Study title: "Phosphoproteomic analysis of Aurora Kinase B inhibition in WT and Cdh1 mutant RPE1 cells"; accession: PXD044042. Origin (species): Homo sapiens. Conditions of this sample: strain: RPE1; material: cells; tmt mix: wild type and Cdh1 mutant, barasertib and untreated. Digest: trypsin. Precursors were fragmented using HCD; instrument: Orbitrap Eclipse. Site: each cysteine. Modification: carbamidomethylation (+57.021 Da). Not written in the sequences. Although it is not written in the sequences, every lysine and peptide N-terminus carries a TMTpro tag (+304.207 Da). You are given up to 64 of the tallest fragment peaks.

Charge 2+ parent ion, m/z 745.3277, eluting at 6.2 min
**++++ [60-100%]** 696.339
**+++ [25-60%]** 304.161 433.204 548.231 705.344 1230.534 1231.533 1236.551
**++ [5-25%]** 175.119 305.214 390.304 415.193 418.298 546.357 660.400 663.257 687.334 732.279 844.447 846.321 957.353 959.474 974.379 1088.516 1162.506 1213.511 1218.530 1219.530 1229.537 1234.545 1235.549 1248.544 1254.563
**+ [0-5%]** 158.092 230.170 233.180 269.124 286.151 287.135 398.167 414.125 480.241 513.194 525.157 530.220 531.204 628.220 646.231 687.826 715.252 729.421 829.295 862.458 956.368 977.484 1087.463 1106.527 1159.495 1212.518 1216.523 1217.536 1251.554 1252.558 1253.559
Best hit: IQNS(+79.97)DDEER (0.99)
Theoretical neutral mass: 1488.6418 Da; Precursor error: -0.7 ppm; Intensity explained: 55%; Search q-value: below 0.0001; Source protein: RNA polymerase-associated protein LEO1 (LEO1, Q8WVC0); Location: 159-167; Taxon: Homo sapiens
Peaks accounted for: y1-NH3 (158.092), y1 (175.119), y2-H2O (286.151), y2-NH3 (287.135), y2 (304.161), tag ion (305.214), a1 (390.304), y3-H2O (415.193), b1 (418.298), y3 (433.204), y4-H2O (530.220), y4-NH3 (531.204), b2 (546.357), y4 (548.231), y5-NH3 (646.231), b3 (660.400), y5 (663.257), precursor-H3PO4^2 (696.339), b4-H3PO4 (729.421), y6-H3PO4 (732.279), b5-H3PO4 (844.447), y7-H3PO4 (846.321), b6-H3PO4 (959.474), y8-H3PO4 (974.379), b7-H3PO4 (1088.516)